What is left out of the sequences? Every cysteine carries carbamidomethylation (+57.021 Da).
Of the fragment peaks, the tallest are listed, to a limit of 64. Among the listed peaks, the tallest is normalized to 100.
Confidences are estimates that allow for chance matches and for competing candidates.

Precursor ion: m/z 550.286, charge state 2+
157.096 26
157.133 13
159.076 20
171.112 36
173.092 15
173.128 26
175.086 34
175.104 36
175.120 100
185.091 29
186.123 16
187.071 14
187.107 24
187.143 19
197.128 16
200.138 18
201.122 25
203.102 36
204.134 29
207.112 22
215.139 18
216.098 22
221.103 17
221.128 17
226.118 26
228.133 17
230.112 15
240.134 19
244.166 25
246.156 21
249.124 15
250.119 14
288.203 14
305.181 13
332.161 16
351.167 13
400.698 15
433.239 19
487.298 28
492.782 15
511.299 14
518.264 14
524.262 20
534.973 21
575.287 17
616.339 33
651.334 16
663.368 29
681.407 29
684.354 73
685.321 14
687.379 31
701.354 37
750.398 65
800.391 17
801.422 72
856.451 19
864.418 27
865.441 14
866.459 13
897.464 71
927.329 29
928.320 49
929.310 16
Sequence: TTFSISASTGK
P(correct): 0.99
PTMs: none
Backbone bonds with an ion: 5 of 10
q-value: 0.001
Measured neutral mass: 1098.557 Da
Residues the ladder does not order: I5-S8, G10-K11
Peaks accounted for: b2-H2O at 185.091 | y2-H2O at 186.123 | y2-NH3 at 187.107 | b2 at 203.102 | y2 at 204.134 | y3 at 305.181 | b3-H2O at 332.161 | y7 at 663.368 | y8 at 750.398 | y9 at 897.464

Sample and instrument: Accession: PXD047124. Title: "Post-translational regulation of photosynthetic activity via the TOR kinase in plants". Organism of origin: Nicotiana benthamiana. Recorded for this sample: material: leaf; treatment: biotin labelling; time: 30 min; extract: streptavidin enrichment of biotinylated proteins. Proteins were digested with trypsin. Tandem mass spectra were obtained on Q Exactive by means of HCD fragmentation.